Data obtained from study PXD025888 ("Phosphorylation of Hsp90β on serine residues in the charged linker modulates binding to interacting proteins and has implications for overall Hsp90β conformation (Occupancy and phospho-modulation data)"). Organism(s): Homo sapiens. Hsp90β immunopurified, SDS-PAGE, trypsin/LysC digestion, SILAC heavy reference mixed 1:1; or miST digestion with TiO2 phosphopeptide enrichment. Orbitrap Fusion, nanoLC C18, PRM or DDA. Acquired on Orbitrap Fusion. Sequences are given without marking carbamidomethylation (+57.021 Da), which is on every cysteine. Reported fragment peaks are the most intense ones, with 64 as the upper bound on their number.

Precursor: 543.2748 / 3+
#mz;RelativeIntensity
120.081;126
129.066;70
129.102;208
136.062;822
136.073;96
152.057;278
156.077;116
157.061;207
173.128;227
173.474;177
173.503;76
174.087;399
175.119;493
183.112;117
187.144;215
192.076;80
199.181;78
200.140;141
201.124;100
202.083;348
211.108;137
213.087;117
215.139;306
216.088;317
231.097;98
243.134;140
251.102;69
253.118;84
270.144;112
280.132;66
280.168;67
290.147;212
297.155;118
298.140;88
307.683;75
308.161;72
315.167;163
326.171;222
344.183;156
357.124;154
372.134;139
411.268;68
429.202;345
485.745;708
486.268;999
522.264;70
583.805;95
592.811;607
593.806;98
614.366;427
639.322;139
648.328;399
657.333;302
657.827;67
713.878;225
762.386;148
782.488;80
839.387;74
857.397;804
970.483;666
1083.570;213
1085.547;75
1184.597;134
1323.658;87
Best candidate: NSLETLLY[Phospho]KPVDR (near certain)
Theoretical neutral mass: 1626.8018 Da
Explained intensity: 70%
Cleavages seen: 10 of 12
Source protein: Breakpoint cluster region protein (BCR, P11274)
Position in protein: 637-649
Species: Homo sapiens
Measured neutral mass: 1626.803 Da
Peak assignments: 175.119: y1, 290.147: y2, 486.268: y4, 614.366: y5, 307.683: y5++, 857.397: y6, 429.202: y6++, 970.483: y7, 485.745: y7++, 1083.570: y8, 592.811: y9++, 657.333: y10++, 713.878: y11++, 202.083: b2, 315.167: b3, 839.387: y6-H2O, 583.805: y9-H2O++, 648.328: y10-H2O++, 297.155: b3-H2O, 298.140: b3-NH3, 174.087: a2, 173.128: int. SL-CO, 183.112: int. SL-H2O, 187.144: int. TL-CO, 201.124: int. SL, 213.087: int. ET-H2O, 215.139: int. TL, 231.097: int. ET, 243.134: int. LE, 326.171: int. LET-H2O, 344.183: int. LET, 357.124: int. LY[Phospho], 372.134: int. Y[Phospho]K, 657.827: y10++ 13C